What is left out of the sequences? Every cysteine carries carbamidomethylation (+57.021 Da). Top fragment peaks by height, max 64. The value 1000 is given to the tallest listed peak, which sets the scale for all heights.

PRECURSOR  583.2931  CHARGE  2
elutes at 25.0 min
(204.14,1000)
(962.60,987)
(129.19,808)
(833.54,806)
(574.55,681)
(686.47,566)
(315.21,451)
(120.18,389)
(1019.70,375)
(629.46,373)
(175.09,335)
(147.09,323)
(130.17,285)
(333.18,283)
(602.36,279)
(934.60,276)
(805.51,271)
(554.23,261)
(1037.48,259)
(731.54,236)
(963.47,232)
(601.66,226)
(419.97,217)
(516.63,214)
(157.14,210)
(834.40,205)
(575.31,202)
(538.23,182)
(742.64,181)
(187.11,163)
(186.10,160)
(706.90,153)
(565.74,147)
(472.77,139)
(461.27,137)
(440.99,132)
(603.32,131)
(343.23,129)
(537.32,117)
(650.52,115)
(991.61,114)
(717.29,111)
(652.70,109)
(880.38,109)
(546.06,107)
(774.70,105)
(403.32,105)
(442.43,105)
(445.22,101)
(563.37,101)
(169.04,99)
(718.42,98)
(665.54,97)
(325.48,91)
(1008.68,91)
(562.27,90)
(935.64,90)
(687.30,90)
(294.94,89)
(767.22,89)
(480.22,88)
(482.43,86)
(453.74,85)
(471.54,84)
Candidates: none found
Precursor neutral mass: 1164.572 Da

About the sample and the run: This sample is of Methylorubrum extorquens PA1 origin. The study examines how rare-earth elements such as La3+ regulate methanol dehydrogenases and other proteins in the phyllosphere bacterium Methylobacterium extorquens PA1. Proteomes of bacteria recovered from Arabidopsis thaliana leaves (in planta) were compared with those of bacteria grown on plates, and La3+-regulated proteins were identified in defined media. Protease: trypsin. Instrument: Orbitrap Fusion (fragmentation by HCD). Fragments were measured at unit resolution, so match them within 0.5 m/z.